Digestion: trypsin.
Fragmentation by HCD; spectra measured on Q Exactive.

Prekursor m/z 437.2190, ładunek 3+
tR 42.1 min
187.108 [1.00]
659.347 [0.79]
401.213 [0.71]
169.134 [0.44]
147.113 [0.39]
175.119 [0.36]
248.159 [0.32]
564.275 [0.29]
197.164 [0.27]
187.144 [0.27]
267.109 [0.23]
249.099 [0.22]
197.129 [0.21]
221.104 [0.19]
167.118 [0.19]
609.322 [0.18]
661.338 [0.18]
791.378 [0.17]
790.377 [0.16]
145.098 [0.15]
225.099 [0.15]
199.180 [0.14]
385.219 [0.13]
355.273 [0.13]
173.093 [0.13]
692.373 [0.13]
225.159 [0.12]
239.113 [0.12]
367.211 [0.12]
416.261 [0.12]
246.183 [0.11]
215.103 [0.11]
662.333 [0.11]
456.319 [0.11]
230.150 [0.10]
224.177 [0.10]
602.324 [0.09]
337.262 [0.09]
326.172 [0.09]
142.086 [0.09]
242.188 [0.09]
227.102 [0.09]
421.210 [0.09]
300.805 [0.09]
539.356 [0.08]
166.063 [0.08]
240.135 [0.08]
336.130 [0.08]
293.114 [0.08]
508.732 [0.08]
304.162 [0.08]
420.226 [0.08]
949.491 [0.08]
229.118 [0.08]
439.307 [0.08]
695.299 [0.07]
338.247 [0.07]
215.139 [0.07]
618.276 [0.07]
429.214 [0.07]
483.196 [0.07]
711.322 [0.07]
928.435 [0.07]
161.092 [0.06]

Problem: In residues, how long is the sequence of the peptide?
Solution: 10 residues.

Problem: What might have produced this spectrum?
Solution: {"PVEYEKYPER": "high, 99%"}

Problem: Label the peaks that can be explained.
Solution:
y3	401.213
a2	169.134
y1	175.119
y4	564.275
b2	197.129
y5	692.373
b3	326.172
int(YEK)	421.210
y2	304.162
b5	618.276

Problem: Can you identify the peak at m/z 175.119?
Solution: It is y1 at m/z 175.119: the last residue (R), charge 1+.

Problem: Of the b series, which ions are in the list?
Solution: b2, b3 and b5.